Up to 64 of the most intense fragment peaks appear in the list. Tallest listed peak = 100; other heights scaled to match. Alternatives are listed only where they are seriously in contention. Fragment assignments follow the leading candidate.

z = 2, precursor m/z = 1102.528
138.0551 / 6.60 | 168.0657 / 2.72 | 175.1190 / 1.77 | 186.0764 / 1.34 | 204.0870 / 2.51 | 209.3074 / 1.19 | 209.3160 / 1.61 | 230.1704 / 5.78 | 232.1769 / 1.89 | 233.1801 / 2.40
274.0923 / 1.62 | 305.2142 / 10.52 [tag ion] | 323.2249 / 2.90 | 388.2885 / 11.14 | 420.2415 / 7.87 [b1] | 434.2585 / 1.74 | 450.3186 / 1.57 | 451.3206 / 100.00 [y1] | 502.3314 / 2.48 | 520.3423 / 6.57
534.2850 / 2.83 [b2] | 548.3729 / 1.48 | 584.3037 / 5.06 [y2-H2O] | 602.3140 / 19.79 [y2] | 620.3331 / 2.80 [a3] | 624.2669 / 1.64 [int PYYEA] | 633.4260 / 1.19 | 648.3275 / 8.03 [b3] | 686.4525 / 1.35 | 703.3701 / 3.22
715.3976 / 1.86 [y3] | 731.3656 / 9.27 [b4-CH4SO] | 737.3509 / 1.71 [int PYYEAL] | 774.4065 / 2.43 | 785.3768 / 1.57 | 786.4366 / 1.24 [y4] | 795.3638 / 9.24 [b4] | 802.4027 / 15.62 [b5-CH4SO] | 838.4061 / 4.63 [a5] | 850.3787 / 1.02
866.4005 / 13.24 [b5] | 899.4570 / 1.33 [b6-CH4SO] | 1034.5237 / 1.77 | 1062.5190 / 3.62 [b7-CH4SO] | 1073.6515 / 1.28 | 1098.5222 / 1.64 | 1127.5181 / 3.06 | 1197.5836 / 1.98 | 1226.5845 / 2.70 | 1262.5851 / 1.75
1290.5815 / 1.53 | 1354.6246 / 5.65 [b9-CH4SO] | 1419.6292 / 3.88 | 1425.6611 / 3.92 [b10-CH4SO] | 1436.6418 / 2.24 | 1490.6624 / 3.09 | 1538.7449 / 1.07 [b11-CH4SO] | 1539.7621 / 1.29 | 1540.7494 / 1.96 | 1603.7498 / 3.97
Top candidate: [TMTpro]-DNNM[Oxidation]APYYEALC[Trioxidation]K[TMTpro] 90%
Mods: a TMTpro tag on the N-terminus, oxidation on M4, trioxidation on C12 and a TMTpro tag on K13
Chemical formula: C82[13C]14H148N18[15N]4O32S2
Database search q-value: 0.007

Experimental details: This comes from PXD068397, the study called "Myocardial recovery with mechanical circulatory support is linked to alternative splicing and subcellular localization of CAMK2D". Sample species: Homo sapiens. Peptides were generated by digestion with trypsin. MS instrument: Q Exactive HF-X. Charge deconvolution was applied to those fragments whose charge was readable.